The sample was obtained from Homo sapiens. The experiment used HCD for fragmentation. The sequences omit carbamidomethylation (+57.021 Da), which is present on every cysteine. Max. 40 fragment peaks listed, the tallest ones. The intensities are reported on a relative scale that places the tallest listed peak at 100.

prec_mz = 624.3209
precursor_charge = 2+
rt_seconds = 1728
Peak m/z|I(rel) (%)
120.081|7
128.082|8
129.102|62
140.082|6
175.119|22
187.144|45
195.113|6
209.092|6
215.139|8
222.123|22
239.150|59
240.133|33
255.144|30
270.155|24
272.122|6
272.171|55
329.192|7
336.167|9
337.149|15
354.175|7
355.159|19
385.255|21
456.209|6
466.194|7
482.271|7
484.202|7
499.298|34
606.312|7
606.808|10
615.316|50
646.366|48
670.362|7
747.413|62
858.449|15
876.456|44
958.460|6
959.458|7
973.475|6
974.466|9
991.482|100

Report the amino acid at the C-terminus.
Arginine, i.e. R.

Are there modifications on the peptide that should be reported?
No.

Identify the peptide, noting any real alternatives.
QKDETFNLPR (confidence 0.99)

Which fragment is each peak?
y1 (175.119), y2 (272.171), y3 (385.255), y4 (499.298), y5 (646.366), y6 (747.413), y7 (876.456), y8 (991.482), y2-NH3 (255.144), y4-NH3 (482.271), y7-H2O (858.449), y8-H2O (973.475), b2-H2O (239.150), b2-NH3 (240.133), b3-H2O (354.175), b3-NH3 (355.159), b4-NH3 (484.202), b8-H2O (958.460), precursor-H2O++ (615.316), immonium F (120.081), b8-H2O M+1 (959.458)

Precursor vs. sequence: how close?
Theoretical m/z = 624.3226, thus error = -2.7 ppm.

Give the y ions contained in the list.
y1, y2, y3, y4, y5, y6, y7 and y8.